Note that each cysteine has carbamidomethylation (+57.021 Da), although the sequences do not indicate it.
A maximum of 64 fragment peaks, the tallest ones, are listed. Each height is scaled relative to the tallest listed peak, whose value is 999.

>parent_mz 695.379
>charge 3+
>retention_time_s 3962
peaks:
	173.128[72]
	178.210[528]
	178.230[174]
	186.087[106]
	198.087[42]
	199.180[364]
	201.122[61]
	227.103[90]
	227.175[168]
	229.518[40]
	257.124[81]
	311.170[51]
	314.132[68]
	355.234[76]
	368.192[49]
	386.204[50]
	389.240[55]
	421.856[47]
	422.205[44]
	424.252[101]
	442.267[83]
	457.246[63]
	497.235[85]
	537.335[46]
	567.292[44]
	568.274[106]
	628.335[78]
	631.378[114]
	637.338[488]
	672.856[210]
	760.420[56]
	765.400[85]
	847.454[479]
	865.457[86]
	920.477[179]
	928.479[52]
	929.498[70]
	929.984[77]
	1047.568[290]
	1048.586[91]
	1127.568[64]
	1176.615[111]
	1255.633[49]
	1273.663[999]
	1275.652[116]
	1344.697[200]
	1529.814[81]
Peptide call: LLQSIGQAPESISEK(gg)ELK (0.99)
Chemical formula: C90H154N24O32 | Theoretical neutral mass: 2083.1161 Da | Bond coverage: 12 of 17 | Taxon: Homo sapiens | Order not shown by the fragments: G6-Q7, S11-I12, E16-K18
Fragment matches:
y3+: 389.24
y4+: 631.38
y5+: 760.42
y6+: 847.45
y8+: 1047.57
y9+: 1176.62
y10+: 1273.66
y10++: 637.34
y11+: 1344.70
y11++: 672.86
y13++: 765.40
y15++: 865.46
b2+: 227.18
b3+: 355.23
b4+: 442.27
y10-H2O++: 628.34
y16-H2O++: 920.48
b4-H2O+: 424.25
b5-H2O+: 537.34
a2+: 199.18
int. SI-CO: 173.13
int. GQ: 186.09
int. SI: 201.12
int. PE: 227.10
int. GQA: 257.12
int. QSIG: 386.20

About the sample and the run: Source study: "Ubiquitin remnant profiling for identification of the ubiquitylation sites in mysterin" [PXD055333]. The sample was taken from Homo sapiens. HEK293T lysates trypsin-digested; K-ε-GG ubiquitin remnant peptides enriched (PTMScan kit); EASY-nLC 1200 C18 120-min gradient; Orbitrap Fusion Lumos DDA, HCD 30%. Conditions of this sample: strain: HEK293T; material: cells; genotype: mysterin RING finger mutant (H4014N) overexpression; extract: K-ε-GG ubiquitin remnant peptide enrichment. Digestion: trypsin. Acquisition details: instrument Orbitrap Fusion Lumos, fragmentation HCD.